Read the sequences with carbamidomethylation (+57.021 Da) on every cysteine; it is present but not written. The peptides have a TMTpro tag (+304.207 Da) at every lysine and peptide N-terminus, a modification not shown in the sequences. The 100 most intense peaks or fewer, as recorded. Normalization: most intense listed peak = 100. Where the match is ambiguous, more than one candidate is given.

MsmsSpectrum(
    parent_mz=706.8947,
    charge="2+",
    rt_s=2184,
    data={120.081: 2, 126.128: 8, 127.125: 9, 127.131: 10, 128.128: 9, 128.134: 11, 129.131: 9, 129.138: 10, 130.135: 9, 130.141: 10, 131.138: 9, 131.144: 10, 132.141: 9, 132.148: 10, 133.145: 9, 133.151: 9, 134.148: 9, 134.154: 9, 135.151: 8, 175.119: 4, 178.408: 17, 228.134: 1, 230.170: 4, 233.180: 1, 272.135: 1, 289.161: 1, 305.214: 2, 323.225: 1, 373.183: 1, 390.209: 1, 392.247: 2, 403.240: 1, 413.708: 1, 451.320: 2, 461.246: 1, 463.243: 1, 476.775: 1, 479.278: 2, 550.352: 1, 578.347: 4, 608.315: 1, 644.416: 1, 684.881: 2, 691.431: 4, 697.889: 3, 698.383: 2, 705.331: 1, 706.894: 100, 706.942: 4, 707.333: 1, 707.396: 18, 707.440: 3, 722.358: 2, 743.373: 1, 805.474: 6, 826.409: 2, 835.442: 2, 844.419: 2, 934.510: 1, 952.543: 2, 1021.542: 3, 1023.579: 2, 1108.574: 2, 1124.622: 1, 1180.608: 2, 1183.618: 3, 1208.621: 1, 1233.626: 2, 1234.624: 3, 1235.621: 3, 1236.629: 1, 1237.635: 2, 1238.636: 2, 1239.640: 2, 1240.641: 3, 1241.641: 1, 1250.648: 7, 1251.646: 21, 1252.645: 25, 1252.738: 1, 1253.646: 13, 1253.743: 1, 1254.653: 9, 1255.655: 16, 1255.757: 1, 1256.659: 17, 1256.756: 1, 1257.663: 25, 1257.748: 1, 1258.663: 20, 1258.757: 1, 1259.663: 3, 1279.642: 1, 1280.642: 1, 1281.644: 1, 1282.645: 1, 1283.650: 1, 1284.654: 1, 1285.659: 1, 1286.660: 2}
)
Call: SSVLNFATNR 0.99
Mods: only the fixed ones
Molecular formula: C55[13C]7H102N16[15N]2O19
Mass error: +0.3 ppm
Protein: Nuclear pore membrane glycoprotein 210 (NUP210, Q8TEM1)
Precursor neutral mass: 1411.775 Da
Stretches of unproven order: none
Ion assignments: 120.08 = immonium F | 126.13 = reporter ion | 127.13 = reporter ion | 127.13 = reporter ion | 128.13 = reporter ion | 128.13 = reporter ion | 129.13 = reporter ion | 129.14 = reporter ion | 130.14 = reporter ion | 130.14 = reporter ion | 131.14 = reporter ion | 131.14 = reporter ion | 132.14 = reporter ion | 132.15 = reporter ion | 133.15 = reporter ion | 133.15 = reporter ion | 134.15 = reporter ion | 134.15 = reporter ion | 135.15 = reporter ion | 175.12 = y1 | 272.14 = y2-17 | 289.16 = y2 | 305.21 = tag ion | 373.18 = y3-17 | 390.21 = y3 | 392.25 = b1 | 461.25 = y4 | 479.28 = b2 | 550.35 = a3 | 578.35 = b3 | 608.32 = y5 | 691.43 = b4 | 697.89 = precursor-18^2 | 706.89 = precursor^2 | 707.40 = precursor^2 13C | 722.36 = y6 | 805.47 = b5 | 835.44 = y7 | 934.51 = y8 | 952.54 = b6 | 1021.54 = y9 | 1023.58 = b7 | 1124.62 = b8

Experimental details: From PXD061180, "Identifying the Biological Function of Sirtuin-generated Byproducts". Taxonomy: Homo sapiens. The sample: strain: HCT116; material: cell lysate; extract: soluble fraction after 48-58 °C heat gradient; multiplexed treatments: water control, O-acetyl-ADP-ribose, ADP-ribose, nicotinamide, NAD, AMP (1 mM each). The protease used was trypsin. Tandem mass spectra were obtained on Orbitrap Fusion Lumos by means of HCD fragmentation.